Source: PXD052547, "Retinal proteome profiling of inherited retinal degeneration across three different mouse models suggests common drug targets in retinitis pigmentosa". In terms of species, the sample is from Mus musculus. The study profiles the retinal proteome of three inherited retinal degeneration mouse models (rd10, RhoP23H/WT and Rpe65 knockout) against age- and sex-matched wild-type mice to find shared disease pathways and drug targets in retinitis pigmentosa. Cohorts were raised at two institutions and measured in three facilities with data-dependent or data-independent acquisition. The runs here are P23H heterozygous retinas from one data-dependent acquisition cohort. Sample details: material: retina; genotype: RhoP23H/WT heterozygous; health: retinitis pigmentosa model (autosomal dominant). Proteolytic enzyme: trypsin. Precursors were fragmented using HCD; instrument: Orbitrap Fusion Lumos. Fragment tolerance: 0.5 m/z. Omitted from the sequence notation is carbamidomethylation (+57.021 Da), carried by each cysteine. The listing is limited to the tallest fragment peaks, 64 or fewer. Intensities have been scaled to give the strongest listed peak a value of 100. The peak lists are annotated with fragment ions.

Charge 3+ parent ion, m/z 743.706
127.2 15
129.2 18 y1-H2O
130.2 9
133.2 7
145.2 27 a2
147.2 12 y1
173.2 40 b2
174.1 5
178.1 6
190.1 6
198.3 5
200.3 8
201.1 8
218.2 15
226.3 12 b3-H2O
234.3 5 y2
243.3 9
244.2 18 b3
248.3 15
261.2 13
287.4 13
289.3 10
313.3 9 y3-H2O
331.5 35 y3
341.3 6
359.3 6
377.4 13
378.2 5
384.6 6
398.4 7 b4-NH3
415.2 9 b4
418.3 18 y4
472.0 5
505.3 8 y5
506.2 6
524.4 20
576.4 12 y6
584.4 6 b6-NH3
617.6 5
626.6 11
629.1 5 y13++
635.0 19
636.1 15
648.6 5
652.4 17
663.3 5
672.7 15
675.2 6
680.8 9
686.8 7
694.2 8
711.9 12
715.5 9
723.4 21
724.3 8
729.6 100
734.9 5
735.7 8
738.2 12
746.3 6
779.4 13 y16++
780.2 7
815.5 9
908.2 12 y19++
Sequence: TAAK(carb)GEATAERPGEAAVASSPSK
Assignment confidence: 0.90
Molecular formula: C91H153N29O36
Calculated mass: 2228.1033 Da
Intensity explained: 34%
Cleavages seen: 11 of 22
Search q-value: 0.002
Organism: Mus musculus
Precursor neutral mass: 2228.096 Da
Order not fixed by the main ion series: T1-A2, G5-A7, T8-E10, R11-V17